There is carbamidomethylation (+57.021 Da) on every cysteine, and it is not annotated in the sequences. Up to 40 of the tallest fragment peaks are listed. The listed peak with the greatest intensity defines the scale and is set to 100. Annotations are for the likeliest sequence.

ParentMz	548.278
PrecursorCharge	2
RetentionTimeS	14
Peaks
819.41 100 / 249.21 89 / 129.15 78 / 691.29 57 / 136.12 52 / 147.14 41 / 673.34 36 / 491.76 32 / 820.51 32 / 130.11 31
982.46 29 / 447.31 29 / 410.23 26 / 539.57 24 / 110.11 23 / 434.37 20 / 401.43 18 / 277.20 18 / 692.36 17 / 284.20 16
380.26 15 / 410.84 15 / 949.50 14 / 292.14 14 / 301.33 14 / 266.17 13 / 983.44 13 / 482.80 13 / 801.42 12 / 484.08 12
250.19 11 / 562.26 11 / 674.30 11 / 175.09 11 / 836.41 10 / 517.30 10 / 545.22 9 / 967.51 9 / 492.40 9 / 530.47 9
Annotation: y1 147.14; y2 284.20; y3 447.31; y4 562.26; y5 691.29; y6 819.41; y6²⁺ 410.23; y7 982.46; y7²⁺ 491.76; b2 277.20; b7 949.50; y1-H2O 129.15; y2-H2O 266.17; y4-NH3 545.22; y6-H2O 801.42; y7-H2O²⁺ 482.80; b4-NH3 517.30; a2 249.21; precursor-H2O²⁺ 539.57; imm H 110.11; imm Y 136.12; y5+i 692.36; y6+i 820.51; y7+i 983.44
Proposed peptides:
1. LYKEDYHK (near certain)
Modifications: none; Molecular formula: C51H74N12O15; Explained intensity: 76%; Bond coverage: 7 of 7; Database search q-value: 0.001; Protein match: Nebulin (NEB, P20929); Residues: 5988-5995; Order taken from the database: none

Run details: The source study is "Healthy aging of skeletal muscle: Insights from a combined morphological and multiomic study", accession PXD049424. Organism: Homo sapiens. Sample details: material: skeletal muscle biopsy; clinical group: healthy (no neuromuscular disorder); extract: whole tissue protein lysate, tryptic digest. Protein cleavage by trypsin. Spectra from Orbitrap Fusion Lumos, fragmentation method HCD. Fragment tolerance: 0.5 m/z.